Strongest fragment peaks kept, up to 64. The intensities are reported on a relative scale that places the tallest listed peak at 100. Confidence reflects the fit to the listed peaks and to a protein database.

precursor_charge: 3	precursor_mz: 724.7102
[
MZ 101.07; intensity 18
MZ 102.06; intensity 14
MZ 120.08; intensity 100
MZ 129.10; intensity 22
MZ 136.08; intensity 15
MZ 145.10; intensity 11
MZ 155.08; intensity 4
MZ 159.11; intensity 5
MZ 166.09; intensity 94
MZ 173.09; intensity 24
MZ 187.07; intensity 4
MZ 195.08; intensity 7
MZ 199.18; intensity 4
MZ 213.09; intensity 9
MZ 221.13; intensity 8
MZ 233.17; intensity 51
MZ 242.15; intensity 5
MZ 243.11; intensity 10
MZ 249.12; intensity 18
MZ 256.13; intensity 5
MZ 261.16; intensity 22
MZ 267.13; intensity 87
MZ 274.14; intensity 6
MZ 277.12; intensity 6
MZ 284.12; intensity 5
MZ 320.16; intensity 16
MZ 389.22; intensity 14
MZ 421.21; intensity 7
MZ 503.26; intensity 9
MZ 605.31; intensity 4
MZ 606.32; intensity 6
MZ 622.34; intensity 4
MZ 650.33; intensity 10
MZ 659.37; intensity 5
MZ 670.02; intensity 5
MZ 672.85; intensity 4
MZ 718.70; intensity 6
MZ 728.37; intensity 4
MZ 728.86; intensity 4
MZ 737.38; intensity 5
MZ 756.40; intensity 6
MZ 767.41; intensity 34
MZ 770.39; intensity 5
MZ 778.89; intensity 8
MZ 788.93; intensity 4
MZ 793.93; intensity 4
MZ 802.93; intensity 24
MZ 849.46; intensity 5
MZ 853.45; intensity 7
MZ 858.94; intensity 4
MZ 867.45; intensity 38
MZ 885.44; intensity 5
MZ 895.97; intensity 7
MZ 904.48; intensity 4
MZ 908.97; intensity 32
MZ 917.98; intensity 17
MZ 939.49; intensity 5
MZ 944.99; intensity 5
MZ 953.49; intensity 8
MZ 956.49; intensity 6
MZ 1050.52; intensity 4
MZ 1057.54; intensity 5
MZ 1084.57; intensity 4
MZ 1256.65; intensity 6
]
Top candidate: FLQNFKAGARALTDAETATF [0.99]
Modified residues: none | Elemental formula: C98H150N26O30 | Precursor mass error: +3.5 ppm | Backbone bonds with an ion: 12 of 19 | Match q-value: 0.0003
Annotation: 166.09 y1, 267.13 y2, 956.49 y18 2+, 261.16 b2, 389.22 b3, 503.26 b4, 650.33 b5, 849.46 b7, 659.37 b12 2+, 767.41 b14 2+, 802.93 b15 2+, 867.45 b16 2+, 917.98 b17 2+, 953.49 b18 2+, 249.12 y2-H2O, 320.16 y3-H2O, 421.21 y4-H2O, 793.93 b15-H2O 2+, 858.94 b16-NH3 2+, 908.97 b17-H2O 2+, 944.99 b18-NH3 2+, 233.17 a2, 622.34 a5, 718.70 prec-H2O 3+, 145.10 internal TA-CO, 155.08 internal TA-H2O, 173.09 internal TA, 187.07 internal DA, 242.15 internal LQ, 243.11 internal QN, 256.13 internal TAT-H2O, 274.14 internal TAT, 101.07 immonium Q, 102.06 immonium E, 120.08 immonium F

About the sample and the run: Organism of origin: Siniperca chuatsi. A protease was not used on the sample before the peptides were measured. Spectra were acquired by HCD fragmentation; the instrument was Q Exactive HF.